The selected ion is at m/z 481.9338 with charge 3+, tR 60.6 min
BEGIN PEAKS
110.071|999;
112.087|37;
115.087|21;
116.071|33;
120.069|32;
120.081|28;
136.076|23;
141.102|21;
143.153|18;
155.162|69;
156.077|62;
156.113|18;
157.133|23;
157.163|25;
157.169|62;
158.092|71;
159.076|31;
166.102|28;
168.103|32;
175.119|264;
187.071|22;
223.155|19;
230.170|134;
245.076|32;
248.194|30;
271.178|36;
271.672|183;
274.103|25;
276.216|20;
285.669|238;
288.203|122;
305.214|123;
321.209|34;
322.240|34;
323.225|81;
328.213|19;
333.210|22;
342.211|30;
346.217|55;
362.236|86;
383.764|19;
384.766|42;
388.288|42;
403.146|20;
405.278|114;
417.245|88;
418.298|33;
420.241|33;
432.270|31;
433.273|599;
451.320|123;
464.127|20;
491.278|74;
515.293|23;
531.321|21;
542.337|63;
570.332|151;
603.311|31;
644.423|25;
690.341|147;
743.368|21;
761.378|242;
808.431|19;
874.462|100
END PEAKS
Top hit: (tmtpro)-GAHLASADELR 99%
Modified residues: a TMTpro tag on the N-terminus
Monoisotopic mass: 1442.7802 Da
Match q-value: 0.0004
Species: Homo sapiens
Order not fixed by the main ion series: A7-D8
Peak identities: 175.119: y1 | 288.203: y2 | 417.245: y3 | 603.311: y5 | 690.341: y6 | 761.378: y7 | 874.462: y8 | 362.236: b1 | 433.273: b2 | 570.332: b3 | 285.669: b3 2+ | 342.211: b4 2+ | 158.092: y1-NH3 | 271.178: y2-NH3 | 743.368: y7-H2O | 333.210: b4-H2O 2+ | 405.278: a2 | 542.337: a3 | 159.076: internal-AS | 187.071: internal-AD | 245.076: internal-DE | 274.103: internal-SAD | 403.146: internal-SADE | 110.071: imm. H | 112.087: imm. R-NH3 | 305.214: whole tag

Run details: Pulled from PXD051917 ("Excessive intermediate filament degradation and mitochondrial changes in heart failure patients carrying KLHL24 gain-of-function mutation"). The sample was prepared from Homo sapiens. Peptides were produced with trypsin as the protease. Spectra from Orbitrap Exploris 480, fragmentation method HCD.